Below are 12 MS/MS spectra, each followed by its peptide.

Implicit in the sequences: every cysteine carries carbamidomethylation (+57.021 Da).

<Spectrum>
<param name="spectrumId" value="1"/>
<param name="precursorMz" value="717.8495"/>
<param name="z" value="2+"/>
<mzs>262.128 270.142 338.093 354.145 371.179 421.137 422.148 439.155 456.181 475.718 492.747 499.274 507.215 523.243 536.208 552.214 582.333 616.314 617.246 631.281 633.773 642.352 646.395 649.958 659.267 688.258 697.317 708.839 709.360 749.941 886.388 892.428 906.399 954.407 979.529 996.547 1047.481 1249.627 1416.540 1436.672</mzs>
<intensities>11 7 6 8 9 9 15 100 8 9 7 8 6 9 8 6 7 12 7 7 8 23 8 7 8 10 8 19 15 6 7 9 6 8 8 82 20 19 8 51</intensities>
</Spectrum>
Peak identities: 642.352 is y5, 996.547 is y8 +PKE, 439.155 is b4, 536.208 is b5 +P, 979.529 is y8-NH3, 616.314 is y10-NH3²⁺, 708.839 is p-H2O²⁺
Putative IDs: {"EGHDPKEPEQLR": "fairly confident"}

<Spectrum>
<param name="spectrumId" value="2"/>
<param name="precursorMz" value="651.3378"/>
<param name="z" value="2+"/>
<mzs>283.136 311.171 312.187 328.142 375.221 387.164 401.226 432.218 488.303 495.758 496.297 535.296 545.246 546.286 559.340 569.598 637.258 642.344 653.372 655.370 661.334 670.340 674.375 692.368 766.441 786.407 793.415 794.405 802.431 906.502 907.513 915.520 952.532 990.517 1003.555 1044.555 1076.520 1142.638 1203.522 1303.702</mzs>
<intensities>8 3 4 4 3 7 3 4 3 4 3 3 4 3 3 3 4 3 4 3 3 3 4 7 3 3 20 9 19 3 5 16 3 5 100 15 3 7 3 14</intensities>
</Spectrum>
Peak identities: 375.221 is y3 +IDK, 488.303 is y4 +I, 559.340 is y5 +A, 674.375 is y6 +D, 802.431 is y7 +Q, 915.520 is y8 +I, 1044.555 is y9 +E, 387.164 is b3 +AWE, 642.344 is p-H2O²⁺
Putative IDs: {"AWEIQDAIIDK": "confident"}

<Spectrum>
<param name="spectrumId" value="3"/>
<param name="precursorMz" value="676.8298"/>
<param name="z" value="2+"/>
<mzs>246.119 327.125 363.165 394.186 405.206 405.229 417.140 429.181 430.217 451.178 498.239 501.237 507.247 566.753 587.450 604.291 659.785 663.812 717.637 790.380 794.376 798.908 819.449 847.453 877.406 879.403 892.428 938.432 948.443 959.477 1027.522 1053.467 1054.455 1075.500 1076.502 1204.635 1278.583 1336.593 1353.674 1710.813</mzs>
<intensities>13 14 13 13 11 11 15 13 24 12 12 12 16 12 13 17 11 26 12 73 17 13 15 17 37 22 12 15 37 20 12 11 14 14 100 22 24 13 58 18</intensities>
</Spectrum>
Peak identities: 790.380 is y7, 877.406 is y8 +S, 948.443 is y9 +A, 1076.502 is y11 +GA, 405.206 is b4, 959.477 is b10, 501.237 is y10-H2O²⁺
Putative IDs: {"YIGAASPGEICSK": "fairly confident"}

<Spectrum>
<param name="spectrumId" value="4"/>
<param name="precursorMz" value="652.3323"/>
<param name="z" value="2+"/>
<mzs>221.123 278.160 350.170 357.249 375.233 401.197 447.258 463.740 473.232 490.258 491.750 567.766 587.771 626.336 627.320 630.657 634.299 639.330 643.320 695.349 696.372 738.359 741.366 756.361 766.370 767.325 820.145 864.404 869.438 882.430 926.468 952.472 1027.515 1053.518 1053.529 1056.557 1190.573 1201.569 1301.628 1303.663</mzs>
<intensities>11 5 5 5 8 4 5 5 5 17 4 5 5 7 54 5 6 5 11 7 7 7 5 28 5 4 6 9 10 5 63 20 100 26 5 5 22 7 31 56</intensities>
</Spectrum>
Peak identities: 375.233 is y3 +LSR, 490.258 is y4 +D, 627.320 is y5 +H, 756.361 is y6 +E, 869.438 is y7 +L, 926.468 is y8 +G, 463.740 is y8²⁺, 1027.515 is y9 +T, 1190.573 is y10 +Y, 473.232 is y4-NH3, 738.359 is y6-H2O, 643.320 is p-H2O²⁺, 1303.663 is p
Putative IDs: {"LYTGLEHDLSR": "confident"}

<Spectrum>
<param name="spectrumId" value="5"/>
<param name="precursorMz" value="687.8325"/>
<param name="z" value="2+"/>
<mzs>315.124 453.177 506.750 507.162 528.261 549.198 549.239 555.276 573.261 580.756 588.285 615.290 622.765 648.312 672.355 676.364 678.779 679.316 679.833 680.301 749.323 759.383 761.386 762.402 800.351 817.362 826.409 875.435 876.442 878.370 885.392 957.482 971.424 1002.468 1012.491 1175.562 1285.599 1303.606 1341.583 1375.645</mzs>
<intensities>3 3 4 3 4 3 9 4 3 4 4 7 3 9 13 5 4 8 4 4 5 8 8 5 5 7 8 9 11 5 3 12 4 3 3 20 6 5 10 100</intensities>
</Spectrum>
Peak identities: 549.239 is y4, 648.312 is y5 +V, 761.386 is y6 +L, 875.435 is y7 +N, 1012.491 is y8 +H, 506.750 is y8²⁺, 1175.562 is y9 +Y, 588.285 is y9²⁺, 1303.606 is y10 +Q, 826.409 is b7, 1285.599 is y10-H2O, 679.316 is p-NH3²⁺
Putative IDs: {"AQYHNLVMENR": "confident"}

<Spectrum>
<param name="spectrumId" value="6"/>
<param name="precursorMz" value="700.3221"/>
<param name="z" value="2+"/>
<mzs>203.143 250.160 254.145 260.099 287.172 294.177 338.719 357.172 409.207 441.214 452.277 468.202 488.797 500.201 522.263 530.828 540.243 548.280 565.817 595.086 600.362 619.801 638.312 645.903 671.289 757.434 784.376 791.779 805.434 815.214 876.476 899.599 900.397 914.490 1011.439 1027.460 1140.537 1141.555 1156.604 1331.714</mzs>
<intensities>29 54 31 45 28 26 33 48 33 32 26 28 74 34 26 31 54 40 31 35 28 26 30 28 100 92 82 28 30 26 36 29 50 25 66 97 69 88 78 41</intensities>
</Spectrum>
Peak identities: 294.177 is y2 +FK, 409.207 is y3 +D, 540.243 is y4 +M, 671.289 is y5 +M, 784.376 is y6 +I, 1027.460 is y8 +QD, 1140.537 is y9 +L
Putative IDs: {"MQLQDIMMDFK": "confident"}

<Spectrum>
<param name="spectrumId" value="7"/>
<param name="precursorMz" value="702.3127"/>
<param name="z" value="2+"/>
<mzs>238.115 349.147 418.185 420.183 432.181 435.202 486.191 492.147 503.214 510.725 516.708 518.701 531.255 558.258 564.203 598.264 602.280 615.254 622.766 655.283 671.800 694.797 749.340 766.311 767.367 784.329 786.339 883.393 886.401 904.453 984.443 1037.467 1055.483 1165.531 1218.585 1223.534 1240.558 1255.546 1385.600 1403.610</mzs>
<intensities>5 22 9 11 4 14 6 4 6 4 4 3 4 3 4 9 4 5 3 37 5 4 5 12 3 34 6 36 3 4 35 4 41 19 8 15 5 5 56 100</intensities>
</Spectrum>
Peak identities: 435.202 is y3 +CQK, 598.264 is y4 +Y, 655.283 is y5 +G, 784.329 is y6 +E, 883.393 is y7 +V, 984.443 is y8 +T, 1055.483 is y9 +A, 1240.558 is y11 +GQ, 349.147 is b3 +YGQ, 420.183 is b4 +A, 749.340 is b7 +TVE, 766.311 is y6-H2O, 1037.467 is y9-H2O, 1165.531 is y10-H2O, 1223.534 is y11-NH3
Putative IDs: {"YGQATVEGYCQK": "confident"}

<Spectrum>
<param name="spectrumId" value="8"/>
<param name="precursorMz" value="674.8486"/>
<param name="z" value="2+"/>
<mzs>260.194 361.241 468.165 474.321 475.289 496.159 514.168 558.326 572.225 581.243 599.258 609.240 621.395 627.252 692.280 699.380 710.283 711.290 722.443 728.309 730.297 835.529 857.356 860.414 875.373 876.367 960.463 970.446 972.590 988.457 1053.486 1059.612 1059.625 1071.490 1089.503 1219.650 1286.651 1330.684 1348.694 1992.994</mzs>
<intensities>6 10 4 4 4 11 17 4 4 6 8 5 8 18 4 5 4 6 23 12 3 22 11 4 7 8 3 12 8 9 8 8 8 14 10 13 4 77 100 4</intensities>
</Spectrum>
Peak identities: 260.194 is y2 +IK, 361.241 is y3 +T, 474.321 is y4 +L, 621.395 is y5 +F, 722.443 is y6 +T, 835.529 is y7 +I, 972.590 is y8 +H, 1059.625 is y9 +S, 1219.650 is y10 +C, 514.168 is b4, 627.252 is b5 +I, 728.309 is b6 +T, 875.373 is b7 +F, 988.457 is b8 +L, 1089.503 is b9 +T, 496.159 is b4-H2O, 609.240 is b5-H2O, 710.283 is b6-H2O, 857.356 is b7-H2O, 970.446 is b8-H2O, 1071.490 is b9-H2O, 599.258 is a5, 960.463 is a8, 1348.694 is p, 475.289 is int(ITFL)
Putative IDs: {"ECSHITFLTIK": "confident"}

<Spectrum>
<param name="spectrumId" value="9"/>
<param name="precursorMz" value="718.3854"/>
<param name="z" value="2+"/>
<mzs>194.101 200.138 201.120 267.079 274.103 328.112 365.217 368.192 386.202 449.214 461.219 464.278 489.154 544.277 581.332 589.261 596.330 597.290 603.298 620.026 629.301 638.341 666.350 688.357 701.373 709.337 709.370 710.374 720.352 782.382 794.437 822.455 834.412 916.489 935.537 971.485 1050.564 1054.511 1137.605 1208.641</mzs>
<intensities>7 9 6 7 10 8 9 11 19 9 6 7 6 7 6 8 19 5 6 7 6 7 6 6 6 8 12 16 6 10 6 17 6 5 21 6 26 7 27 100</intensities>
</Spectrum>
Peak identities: 365.217 is y3 +FAK, 709.370 is y6 +NMV, 822.455 is y7 +L, 935.537 is y8 +I, 1050.564 is y9 +D, 1137.605 is y10 +S, 1208.641 is y11 +A, 386.202 is b4, 201.120 is y2-NH3, 368.192 is b4-H2O, 597.290 is b6-NH3, 710.374 is b7-NH3, 1054.511 is b10-NH3, 200.138 is a2, 274.103 is int(ASD)
Putative IDs: {"NIASDILNMVFAK": "confident"}

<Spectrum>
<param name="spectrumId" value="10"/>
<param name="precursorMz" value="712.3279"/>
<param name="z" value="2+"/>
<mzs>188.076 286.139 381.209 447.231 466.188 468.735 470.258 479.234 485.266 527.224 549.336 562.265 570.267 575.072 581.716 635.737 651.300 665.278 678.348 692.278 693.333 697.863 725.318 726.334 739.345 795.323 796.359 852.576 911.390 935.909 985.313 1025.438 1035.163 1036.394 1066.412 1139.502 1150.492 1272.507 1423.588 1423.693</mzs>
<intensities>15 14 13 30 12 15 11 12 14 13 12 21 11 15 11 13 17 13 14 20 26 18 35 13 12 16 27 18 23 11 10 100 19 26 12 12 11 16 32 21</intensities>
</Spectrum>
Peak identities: 447.231 is y4, 562.265 is y5 +D, 725.318 is y6 +Y, 796.359 is y7 +A, 911.390 is y8 +D, 1025.438 is y9 +N, 286.139 is b3 +ADV, 381.209 is b4-H2O
Putative IDs: {"ADVLNDAYDSANR": "confident"}

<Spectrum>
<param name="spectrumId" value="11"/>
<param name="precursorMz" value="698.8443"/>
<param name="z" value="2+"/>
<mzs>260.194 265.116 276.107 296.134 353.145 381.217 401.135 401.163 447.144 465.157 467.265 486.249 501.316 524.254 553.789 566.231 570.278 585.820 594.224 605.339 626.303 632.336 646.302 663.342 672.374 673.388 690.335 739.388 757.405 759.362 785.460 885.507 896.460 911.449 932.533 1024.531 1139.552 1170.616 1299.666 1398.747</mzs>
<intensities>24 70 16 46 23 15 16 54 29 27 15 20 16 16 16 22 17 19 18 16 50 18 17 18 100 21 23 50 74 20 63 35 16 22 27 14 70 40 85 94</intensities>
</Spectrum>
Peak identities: 501.316 is y4, 672.374 is y6 +GN, 785.460 is y7 +L, 932.533 is y8 +F, 465.157 is b4, 447.144 is b4-H2O, 594.224 is b5-H2O, 265.116 is a2, 690.335 is p-NH3²⁺
Putative IDs: {"EYGDFLGNTKPR": "fairly confident"}

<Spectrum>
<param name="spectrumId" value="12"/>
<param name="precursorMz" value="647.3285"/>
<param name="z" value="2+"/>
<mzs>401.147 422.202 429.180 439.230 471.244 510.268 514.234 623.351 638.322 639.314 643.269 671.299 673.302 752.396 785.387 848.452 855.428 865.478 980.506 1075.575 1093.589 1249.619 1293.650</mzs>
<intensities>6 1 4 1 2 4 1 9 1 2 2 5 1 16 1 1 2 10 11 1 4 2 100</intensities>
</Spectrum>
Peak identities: 752.396 is y6, 865.478 is y7 +L, 429.180 is b4, 639.314 is b6 +LP, 510.268 is y4-NH3, 848.452 is y7-NH3, 439.230 is b8-H2O²⁺, 638.322 is p-H2O²⁺, 1293.650 is p
Putative IDs: {"NGQELPQKHDK": "fairly confident"}

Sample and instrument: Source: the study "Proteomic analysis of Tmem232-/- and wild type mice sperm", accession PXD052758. The biological material was derived from Mus musculus. Enzyme used for proteolysis: trypsin. Instrument = timsTOF Pro. Processing: isotope clusters collapsed and converted to charge 1; other peaks left as measured.